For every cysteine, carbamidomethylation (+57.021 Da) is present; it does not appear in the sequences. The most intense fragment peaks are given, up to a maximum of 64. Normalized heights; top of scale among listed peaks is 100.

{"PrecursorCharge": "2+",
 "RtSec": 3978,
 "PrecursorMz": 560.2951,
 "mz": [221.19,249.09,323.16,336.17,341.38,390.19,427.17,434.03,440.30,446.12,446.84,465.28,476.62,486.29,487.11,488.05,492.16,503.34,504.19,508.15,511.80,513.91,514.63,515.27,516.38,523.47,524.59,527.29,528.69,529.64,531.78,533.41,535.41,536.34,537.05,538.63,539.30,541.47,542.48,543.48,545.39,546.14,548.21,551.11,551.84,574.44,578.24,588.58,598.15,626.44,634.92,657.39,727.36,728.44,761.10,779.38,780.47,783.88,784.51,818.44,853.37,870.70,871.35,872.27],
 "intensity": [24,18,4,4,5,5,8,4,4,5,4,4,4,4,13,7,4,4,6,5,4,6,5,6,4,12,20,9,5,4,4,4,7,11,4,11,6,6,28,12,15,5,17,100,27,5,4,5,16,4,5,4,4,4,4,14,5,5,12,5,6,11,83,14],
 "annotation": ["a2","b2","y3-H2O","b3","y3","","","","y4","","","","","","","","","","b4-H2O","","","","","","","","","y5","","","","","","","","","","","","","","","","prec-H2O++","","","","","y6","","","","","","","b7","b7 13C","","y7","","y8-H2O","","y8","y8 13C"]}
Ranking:
- TFSWASVTSK[Label:13C(6)]	high, 99%
Molecular formula: C45[13C]6H76N12O16 | Calculated monoisotopic mass: 1118.5704 Da | Mass error: +4.7 ppm | Matched intensity: 48% | Bond coverage: 6 of 9 | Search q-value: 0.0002 | Protein match: Ras GTPase-activating protein-binding protein 1 (G3bp1, P97855) | Residues: 246-255 | Species: Mus musculus | Observed mass: 1118.576 Da | Residues whose order the peaks leave open: T1-F2, T8-K10

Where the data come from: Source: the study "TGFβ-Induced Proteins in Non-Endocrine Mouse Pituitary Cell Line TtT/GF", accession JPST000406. Sample species: Mus musculus. Enzyme used for proteolysis: trypsin. Mass spectrometer: LTQ Orbitrap. Low-resolution MS/MS; allow 0.5 m/z on fragment masses.